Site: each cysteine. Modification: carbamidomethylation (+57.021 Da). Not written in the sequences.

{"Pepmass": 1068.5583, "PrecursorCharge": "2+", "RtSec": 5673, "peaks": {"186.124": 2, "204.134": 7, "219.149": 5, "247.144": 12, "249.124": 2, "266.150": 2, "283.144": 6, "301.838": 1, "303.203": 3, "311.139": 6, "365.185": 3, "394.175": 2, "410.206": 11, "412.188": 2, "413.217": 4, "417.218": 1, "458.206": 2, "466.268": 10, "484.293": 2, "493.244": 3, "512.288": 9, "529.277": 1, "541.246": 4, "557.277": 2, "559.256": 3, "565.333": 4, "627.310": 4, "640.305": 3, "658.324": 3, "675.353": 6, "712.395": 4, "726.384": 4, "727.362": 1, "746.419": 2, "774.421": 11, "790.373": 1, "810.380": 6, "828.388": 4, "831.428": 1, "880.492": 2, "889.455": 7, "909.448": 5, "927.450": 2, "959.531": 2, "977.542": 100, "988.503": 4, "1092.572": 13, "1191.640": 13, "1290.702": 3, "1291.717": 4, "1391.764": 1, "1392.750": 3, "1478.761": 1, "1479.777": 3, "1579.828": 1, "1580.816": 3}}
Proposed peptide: VFYFTSTVVDPPAFVYVGK
Confidence in the match: 0.99
Elemental formula: C106H150N20O27 | Cleavages seen: 15 of 18 | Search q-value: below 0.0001 | From protein: NFACT RNA-binding domain-containing protein (SMACR_06741, A0A8S8ZR80) | Species: Sordaria macrospora | Neutral mass: 2135.102 Da | Order not fixed by the main ion series: V1-F2, P12-A13, G18-K19
Assigned peaks: [(186.124, "y2-H2O"), (204.134, "y2"), (219.149, "a2"), (247.144, "b2"), (249.124, "int(FT)"), (266.150, "int(PPA)"), (283.144, "int(FY-CO)"), (303.203, "y3"), (311.139, "int(FY)"), (394.175, "int(YFT-H2O)"), (410.206, "b3"), (412.188, "int(YFT)"), (413.217, "int(PPAF)"), (458.206, "int(FYF)"), (466.268, "y4"), (512.288, "int(PPAFV)"), (529.277, "a4"), (557.277, "b4"), (559.256, "int(FYFT)"), (565.333, "y5"), (640.305, "b5-H2O"), (658.324, "b5"), (675.353, "int(PPAFVY)"), (712.395, "y6"), (828.388, "b7-H2O"), (880.492, "y8"), (927.450, "b8-H2O"), (977.542, "y9"), (1092.572, "y10"), (1191.640, "y11"), (1290.702, "y12"), (1391.764, "y13"), (1579.828, "y15")]

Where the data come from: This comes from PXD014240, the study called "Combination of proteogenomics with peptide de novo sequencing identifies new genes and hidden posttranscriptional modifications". Organism: Sordaria macrospora. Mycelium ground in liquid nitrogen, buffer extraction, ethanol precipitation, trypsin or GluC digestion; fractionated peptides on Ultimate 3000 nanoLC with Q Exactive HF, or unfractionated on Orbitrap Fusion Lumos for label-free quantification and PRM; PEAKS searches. Experimental condition: strain: R19027 (wild type); genotype: wild type; genome: PRJNA391581; material: mycelium; time: 7 days; medium: BMM liquid medium; method: trypsin digestion, pH 8. Proteins were digested with trypsin.